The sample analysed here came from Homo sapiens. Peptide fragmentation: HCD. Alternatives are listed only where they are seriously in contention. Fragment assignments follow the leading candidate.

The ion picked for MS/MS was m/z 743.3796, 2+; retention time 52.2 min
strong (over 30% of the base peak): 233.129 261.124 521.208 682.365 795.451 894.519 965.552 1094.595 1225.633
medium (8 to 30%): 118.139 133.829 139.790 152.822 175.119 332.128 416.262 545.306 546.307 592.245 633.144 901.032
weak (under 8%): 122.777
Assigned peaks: 233.13 -> a2+, 795.45 -> y6+, 682.37 -> y5+, 261.12 -> b2+, 965.55 -> y8+, 894.52 -> y7+, 1225.63 -> y10+, 1094.60 -> y9+, 521.21 -> b4+, 416.26 -> y3+, 592.25 -> b5+, 332.13 -> int. MEA, 545.31 -> y4+, 175.12 -> y1+
Proposed peptide: PYMEAVIHEIQR
Conf.: very strong, 99%
Error: +0.0 ppm; Bonds covered: 9 of 11; Precursor neutral mass: 1484.745 Da; Order taken from the database: P1-Y2, I10-Q11